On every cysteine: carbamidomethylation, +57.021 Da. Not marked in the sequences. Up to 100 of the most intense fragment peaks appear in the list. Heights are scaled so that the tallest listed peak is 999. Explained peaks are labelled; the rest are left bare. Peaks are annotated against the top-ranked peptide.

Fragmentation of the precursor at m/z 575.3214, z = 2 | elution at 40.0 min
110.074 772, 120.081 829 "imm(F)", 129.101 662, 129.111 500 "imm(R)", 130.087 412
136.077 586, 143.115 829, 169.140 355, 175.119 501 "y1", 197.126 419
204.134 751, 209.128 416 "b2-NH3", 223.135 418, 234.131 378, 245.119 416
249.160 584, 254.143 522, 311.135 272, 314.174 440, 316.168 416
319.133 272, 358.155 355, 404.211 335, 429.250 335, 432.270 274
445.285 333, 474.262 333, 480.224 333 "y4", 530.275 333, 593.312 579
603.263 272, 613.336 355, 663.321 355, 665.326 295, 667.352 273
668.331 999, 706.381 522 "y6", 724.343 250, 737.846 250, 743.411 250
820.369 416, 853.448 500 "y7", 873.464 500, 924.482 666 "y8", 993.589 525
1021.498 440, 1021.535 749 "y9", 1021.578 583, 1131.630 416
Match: KPAFILSSMR [firm]
Elemental formula: C52H88N14O13S; Matched intensity: 22%; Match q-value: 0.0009; Protein's organism: Mus musculus; Residues the ladder does not order: S7-M9

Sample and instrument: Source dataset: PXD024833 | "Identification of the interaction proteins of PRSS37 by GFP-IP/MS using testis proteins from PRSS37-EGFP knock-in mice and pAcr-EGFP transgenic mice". Sample organism: Mus musculus. Sample conditions: material: testis; genotype: PRSS37-EGFP knock-in heterozygous; extract: anti-GFP immunoprecipitation. The peptides come from proteins digested with trypsin. Spectra from TripleTOF 5600.